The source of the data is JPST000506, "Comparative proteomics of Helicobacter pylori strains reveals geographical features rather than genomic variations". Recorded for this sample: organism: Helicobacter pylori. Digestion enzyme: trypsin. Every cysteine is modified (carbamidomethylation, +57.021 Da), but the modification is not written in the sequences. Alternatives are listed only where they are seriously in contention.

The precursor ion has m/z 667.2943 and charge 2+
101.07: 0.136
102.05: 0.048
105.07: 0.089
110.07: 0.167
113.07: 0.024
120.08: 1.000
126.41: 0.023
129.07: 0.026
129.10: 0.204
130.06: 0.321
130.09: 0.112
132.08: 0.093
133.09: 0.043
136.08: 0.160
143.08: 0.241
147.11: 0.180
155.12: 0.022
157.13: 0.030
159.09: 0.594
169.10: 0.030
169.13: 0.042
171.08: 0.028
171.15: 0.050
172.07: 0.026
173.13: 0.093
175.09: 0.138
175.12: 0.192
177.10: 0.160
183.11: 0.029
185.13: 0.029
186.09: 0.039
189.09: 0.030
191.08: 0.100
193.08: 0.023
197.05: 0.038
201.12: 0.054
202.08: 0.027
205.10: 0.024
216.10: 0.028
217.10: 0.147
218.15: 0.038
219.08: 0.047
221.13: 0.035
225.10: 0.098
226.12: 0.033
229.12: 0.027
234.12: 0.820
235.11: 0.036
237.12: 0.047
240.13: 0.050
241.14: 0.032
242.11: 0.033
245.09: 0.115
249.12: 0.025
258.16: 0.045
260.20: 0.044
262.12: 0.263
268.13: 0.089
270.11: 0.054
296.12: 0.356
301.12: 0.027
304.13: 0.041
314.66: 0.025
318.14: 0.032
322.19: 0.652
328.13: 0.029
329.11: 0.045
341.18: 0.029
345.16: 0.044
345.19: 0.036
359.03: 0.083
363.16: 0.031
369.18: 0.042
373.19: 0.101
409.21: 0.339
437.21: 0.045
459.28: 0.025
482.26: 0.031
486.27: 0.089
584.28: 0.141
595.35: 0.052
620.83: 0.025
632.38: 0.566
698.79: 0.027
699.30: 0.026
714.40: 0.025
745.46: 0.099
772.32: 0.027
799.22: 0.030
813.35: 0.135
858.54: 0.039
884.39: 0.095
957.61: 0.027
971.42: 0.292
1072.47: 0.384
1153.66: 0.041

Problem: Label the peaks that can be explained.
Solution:
mz,ion
120.08,Imm-F
234.12,a2
322.19,y2
1072.47,y9
971.42,y8
262.12,b2
175.12,y1
584.28,y4
813.35,y6
245.09,b2-NH3
884.39,y7
345.16,b3-H2O
363.16,b3
699.30,y5

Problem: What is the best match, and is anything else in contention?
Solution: NFTSANDFDFR (secure, 99%)

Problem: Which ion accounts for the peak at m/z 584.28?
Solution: That peak, m/z 584.28, is y4: the last 4 residues (FDFR), charge 1+.